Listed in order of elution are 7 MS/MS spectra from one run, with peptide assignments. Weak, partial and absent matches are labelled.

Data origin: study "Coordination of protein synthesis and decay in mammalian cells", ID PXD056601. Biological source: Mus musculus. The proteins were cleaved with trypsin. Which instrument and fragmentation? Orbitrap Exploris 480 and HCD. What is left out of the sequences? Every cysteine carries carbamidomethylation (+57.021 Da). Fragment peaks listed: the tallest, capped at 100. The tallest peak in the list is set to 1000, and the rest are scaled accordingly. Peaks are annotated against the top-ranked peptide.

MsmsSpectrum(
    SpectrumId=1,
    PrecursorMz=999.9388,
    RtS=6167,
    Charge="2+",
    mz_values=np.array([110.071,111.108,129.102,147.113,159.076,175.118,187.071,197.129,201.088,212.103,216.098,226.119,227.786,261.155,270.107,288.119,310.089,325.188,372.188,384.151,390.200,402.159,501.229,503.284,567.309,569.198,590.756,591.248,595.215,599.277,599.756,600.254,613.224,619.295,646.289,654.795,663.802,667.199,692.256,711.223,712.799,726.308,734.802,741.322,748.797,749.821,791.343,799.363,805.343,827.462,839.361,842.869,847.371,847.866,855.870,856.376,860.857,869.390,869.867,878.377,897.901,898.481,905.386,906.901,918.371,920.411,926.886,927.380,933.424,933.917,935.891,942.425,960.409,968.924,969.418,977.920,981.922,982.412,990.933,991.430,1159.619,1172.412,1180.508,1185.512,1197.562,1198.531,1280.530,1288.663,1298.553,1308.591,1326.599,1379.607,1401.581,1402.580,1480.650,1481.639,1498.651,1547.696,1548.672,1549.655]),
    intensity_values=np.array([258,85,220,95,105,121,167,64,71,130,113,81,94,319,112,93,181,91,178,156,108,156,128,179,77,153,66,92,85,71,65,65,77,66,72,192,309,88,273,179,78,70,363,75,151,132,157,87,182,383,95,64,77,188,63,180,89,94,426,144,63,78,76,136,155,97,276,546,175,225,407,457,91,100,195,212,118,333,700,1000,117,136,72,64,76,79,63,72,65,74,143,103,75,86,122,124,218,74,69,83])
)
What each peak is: y1 +K at 147.113, y2 +N at 261.155, y3 +E at 390.200, y4 +L at 503.284, y7 +PNI at 827.462, y11 at 1159.619, y12 +E at 1288.663, y14 +GD[Cation:Ca] at 1498.651, y14 2+ at 749.821, y15 2+ +V at 799.363, y16 2+ +N at 856.376, y17 2+ +T at 906.901, y18 2+ +A at 942.425, b2 +DA at 187.071, b3 +T at 288.119, b4 +N at 402.159, b5 +V at 501.229, b7 +GD[Cation:Ca] at 711.223, b12 at 1172.412, y1-H2O at 129.102, y3-H2O at 372.188, y13-NH3 2+ at 712.799, y14-H2O at 1480.650, y14-NH3 at 1481.639, y14-NH3 2+ at 741.322, y16-H2O 2+ at 847.371, y16-NH3 2+ at 847.866, y17-H2O 2+ at 897.901, y18-H2O 2+ at 933.424, y18-NH3 2+ at 933.917, b3-H2O at 270.107, b4-H2O at 384.151, a2 at 159.076, p-H2O 2+ at 990.933, p-NH3 2+ at 991.430, internal PN at 212.103, internal TN at 216.098, internal PNI at 325.188, internal PNILE at 567.309
Possible identities:
- DATNVGDEGGFAPNILENK with a calcium ion in place of two protons (+37.947 Da) (unlocalised) (0.90)
Source protein: Alpha-enolase (Eno1, P17182); Neutral mass: 1997.863 Da

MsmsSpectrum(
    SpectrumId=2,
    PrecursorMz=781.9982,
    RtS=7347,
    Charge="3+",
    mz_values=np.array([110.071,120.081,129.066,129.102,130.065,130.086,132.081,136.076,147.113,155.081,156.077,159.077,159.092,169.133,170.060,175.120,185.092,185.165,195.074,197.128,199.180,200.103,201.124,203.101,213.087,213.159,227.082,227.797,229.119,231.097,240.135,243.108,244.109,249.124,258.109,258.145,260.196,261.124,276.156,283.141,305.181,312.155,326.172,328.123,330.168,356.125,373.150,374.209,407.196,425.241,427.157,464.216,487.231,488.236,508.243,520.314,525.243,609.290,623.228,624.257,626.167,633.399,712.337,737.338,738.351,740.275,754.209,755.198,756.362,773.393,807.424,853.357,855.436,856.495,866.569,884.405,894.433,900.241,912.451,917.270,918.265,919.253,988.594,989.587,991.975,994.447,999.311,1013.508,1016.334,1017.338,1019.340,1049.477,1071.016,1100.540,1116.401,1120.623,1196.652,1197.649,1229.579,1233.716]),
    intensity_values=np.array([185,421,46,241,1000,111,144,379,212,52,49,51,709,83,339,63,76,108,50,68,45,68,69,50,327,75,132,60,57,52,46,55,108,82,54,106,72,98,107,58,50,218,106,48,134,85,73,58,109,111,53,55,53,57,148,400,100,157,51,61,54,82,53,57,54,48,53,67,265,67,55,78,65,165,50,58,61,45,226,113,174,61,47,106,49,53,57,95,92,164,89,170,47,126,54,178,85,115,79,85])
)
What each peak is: y1 +K at 147.113, y2 +E at 276.156, y3 +M at 407.196, y4 +T at 508.243, y5 +T at 609.290, y6 +F at 756.362, y7 +V at 855.436, y8 +G at 912.451, y9 +T at 1013.508, y10 +S at 1100.540, y11 +E at 1229.579, b2 +WG at 244.109, b3 +E at 373.150, b7 at 754.209, b8 +Y at 917.270, b9 +V at 1016.334, y1-H2O at 129.102, y1-NH3 at 130.086, y2-H2O at 258.145, y6-H2O at 738.351, y8-H2O at 894.433, internal AGA at 200.103, internal GEA at 258.109, F immonium at 120.081, Y immonium at 136.076, W immonium at 159.092
Possible identities:
- WGEAGAEYVVESTGVFTTMEK with an iron(III) ion in place of three protons (+52.911 Da); the site is not settled (0.90)
Neutral mass: 2342.973 Da

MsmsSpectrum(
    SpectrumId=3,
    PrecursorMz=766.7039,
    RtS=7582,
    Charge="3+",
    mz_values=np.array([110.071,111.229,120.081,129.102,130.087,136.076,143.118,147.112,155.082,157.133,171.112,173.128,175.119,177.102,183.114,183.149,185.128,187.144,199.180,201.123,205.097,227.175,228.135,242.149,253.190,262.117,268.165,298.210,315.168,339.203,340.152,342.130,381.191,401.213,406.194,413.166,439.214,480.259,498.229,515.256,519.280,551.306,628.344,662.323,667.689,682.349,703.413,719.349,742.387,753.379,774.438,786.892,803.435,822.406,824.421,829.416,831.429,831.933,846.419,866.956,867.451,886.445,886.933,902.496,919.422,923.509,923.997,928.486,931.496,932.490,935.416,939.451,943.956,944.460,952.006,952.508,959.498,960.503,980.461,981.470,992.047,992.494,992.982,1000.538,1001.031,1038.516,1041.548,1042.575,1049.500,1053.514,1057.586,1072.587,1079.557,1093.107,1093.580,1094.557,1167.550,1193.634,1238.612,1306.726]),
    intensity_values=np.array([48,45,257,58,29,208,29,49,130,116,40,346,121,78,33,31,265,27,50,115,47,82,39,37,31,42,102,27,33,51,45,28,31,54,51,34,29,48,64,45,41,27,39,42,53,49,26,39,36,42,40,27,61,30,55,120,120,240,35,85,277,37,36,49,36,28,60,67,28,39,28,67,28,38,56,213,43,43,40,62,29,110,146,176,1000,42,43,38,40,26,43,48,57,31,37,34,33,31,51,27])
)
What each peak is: y1 +K at 147.112, y4 +SGD at 406.194, y5 +L at 519.280, y8 +AAI at 774.438, y9 +Q at 902.496, y11 +AV at 1072.587, y18 2+ at 867.451, y19 2+ +D[Cation:K] at 943.956, y20 2+ +P at 992.494, y21 2+ +N at 1049.500, b2 +SI at 201.123, b3 +N at 315.168, y1-H2O at 129.102, y1-NH3 at 130.087, b2-H2O at 183.114, a2 at 173.128, Y immonium at 136.076, y19 2+ 13C at 944.460
Possible identities:
- SINPDEAVAYGAAVQAAILSGDK with a potassium ion in place of a proton (+37.956 Da); the site is not settled (0.40)
Neutral mass: 2297.090 Da

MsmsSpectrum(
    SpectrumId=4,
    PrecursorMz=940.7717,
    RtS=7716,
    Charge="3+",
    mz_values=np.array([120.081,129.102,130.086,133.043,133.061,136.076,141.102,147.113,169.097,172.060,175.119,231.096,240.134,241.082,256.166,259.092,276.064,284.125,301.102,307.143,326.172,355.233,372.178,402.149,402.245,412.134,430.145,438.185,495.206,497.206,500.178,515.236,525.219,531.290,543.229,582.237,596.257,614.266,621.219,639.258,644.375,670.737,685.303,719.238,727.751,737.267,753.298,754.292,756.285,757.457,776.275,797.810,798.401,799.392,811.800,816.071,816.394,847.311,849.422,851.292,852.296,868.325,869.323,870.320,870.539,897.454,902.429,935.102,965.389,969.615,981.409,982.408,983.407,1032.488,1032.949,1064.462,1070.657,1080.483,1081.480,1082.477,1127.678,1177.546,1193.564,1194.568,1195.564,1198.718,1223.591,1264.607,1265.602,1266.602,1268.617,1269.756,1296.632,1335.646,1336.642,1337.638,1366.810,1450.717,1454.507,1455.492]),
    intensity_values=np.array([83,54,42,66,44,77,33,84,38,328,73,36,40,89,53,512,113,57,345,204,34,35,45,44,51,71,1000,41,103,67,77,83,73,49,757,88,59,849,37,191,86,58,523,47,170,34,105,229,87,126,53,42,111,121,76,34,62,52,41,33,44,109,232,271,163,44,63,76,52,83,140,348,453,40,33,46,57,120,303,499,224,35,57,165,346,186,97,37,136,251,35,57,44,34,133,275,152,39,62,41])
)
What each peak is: y1 +R at 175.119, y3 +NL at 402.245, y4 +E at 531.290, y5 +L at 644.375, y6 +L at 757.457, y7 +I at 870.539, y8 +V at 969.615, y9 +T at 1070.657, y10 +G at 1127.678, y11 +A at 1198.718, y12 +A at 1269.756, y13 +P at 1366.810, y19 2+ at 1032.488, y23 2+ at 1223.591, y25 3+ +CV at 902.429, b2 +DC at 276.064, b13 at 1454.507, y24-NH3 2+ at 1264.607, p-NH3 3+ at 935.102, C(cam) immonium at 133.043
Possible identities:
- DCVGPEVENACANPAAGTVILLENLR with a potassium ion in place of a proton (+37.956 Da) (unlocalised) (0.40)
Neutral mass: 2819.293 Da

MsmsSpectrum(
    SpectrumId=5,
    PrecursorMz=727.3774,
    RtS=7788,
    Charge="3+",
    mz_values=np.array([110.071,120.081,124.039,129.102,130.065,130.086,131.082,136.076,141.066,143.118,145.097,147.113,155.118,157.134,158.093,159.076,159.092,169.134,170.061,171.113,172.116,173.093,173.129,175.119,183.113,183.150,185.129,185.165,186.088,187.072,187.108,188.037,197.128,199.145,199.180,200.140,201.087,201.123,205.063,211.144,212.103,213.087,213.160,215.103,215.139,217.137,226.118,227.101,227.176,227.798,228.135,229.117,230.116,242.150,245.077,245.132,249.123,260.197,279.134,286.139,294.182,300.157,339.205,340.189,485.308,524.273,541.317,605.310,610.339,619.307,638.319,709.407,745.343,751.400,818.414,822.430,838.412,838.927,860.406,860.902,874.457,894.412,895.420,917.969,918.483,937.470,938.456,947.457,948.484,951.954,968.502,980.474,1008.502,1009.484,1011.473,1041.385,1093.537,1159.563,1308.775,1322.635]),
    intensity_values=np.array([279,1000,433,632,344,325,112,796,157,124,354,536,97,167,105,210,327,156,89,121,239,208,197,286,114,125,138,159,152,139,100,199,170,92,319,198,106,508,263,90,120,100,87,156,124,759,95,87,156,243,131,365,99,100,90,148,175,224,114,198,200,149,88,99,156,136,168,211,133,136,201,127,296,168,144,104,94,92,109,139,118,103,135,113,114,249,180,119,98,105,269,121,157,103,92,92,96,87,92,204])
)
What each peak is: y1 +K at 147.113, y2 +L at 260.197, y4 +PQ at 485.308, y7 +E[Cation:Na]EE at 894.412, y11 at 1322.635, y15 2+ at 838.927, y16 2+ +A at 874.457, y17 2+ +S at 917.969, y18 2+ +T at 968.502, b2 +MI at 245.132, y1-H2O at 129.102, y1-NH3 at 130.086, a2 at 217.137
Possible identities:
- MITSAAGIISLLDEEEPQLK plus a sodium ion in place of a proton (+21.982 Da), site not determined (0.40)
Neutral mass: 2179.110 Da

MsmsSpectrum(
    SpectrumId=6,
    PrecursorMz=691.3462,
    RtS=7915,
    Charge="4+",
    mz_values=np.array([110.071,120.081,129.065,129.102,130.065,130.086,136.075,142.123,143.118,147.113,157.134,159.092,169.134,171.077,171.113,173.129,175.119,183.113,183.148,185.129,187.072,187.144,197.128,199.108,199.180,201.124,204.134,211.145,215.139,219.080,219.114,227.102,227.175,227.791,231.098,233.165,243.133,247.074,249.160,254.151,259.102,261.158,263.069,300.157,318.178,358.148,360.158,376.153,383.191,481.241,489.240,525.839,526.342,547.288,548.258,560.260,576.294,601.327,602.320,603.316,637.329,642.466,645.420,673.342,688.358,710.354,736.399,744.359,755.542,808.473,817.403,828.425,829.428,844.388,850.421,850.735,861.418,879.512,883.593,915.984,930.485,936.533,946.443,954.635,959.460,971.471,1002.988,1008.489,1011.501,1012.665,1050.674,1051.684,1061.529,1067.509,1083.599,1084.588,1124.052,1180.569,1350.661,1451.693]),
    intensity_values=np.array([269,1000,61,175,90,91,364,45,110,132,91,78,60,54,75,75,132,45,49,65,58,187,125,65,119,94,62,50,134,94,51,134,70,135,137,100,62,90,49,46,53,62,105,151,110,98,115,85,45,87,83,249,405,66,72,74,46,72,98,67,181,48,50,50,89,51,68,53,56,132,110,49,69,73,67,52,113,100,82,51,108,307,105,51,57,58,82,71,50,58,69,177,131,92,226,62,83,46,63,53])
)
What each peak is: y1 +R at 175.119, y5 at 601.327, y6 +S at 688.358, y7 +E at 817.403, y8 +L at 930.485, y9 +M at 1061.529, y16 2+ at 946.443, y17 2+ +I at 1002.988, y18 2+ +E at 1067.509, y19 2+ +L at 1124.052, b2 +IT at 215.139, b9 at 1008.489, b13 at 1451.693, y10-H2O at 1180.569, b2-H2O at 197.128, b3-H2O at 254.151, a2 at 187.144, H immonium at 110.071
Possible identities:
- ITGMLLEIDNSELLHMLESPESLR plus a sodium ion in place of a proton (+21.982 Da), site not determined (0.90)
Neutral mass: 2761.356 Da

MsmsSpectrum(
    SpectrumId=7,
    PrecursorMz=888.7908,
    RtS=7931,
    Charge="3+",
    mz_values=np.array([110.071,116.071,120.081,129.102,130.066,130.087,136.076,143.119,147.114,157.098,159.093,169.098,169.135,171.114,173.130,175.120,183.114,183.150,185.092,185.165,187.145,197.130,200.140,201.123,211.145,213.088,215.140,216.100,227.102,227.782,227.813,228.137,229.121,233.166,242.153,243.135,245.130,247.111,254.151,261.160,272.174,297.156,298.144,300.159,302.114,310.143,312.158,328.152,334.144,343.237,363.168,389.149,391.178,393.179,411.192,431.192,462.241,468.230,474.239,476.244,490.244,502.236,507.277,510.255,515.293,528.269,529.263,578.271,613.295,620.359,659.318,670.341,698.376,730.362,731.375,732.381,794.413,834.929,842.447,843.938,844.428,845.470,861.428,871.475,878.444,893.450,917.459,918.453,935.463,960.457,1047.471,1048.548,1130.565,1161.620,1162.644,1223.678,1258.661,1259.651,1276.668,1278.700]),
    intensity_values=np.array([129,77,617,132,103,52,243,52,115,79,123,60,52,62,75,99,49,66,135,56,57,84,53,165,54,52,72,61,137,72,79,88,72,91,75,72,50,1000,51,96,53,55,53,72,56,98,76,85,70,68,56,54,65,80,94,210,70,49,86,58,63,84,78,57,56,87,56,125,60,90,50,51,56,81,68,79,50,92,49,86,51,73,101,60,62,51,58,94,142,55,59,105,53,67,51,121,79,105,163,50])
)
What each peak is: y2 +PM at 247.111, y3 +S at 334.144, y4 +P at 431.192, y5 +F at 578.271, y11 at 1162.644, b5 at 507.277, b6 +L at 620.359, b8 +EE at 878.444, b9 +G at 935.463, b9 2+ at 468.230, b10 +I at 1048.548, b11 +L at 1161.620, b12 +D at 1276.668, b4-NH3 at 391.178, b5-NH3 at 490.244, b5-H2O 2+ at 245.130, b7-H2O at 731.375, b7-NH3 at 732.381, b8-NH3 at 861.428, b9-H2O at 917.459, b9-NH3 at 918.453, b12-H2O at 1258.661, b12-NH3 at 1259.651, b16-H2O 2+ at 843.938, b16-NH3 2+ at 844.428, b17-H2O 2+ at 893.450, internal AAV at 242.153, internal EGI at 300.159, internal PET-H2O at 310.143, internal PET at 328.152, internal PETTV at 528.269, H immonium at 110.071, F immonium at 120.081
Possible identities:
- QHAAVLEEGILDPETTVVAIFPSPM (0.90)
PTMs: none; Molecular formula: C120H190N28O38S; Theoretical neutral mass: 2663.3517 Da; Intensity explained: 46%; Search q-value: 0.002; Source protein: Bifunctional 3'-phosphoadenosine 5'-phosphosulfate synthase 1 (Papss1, Q60967); Neutral mass: 2663.351 Da; Cleavage: one end was not made by the enzyme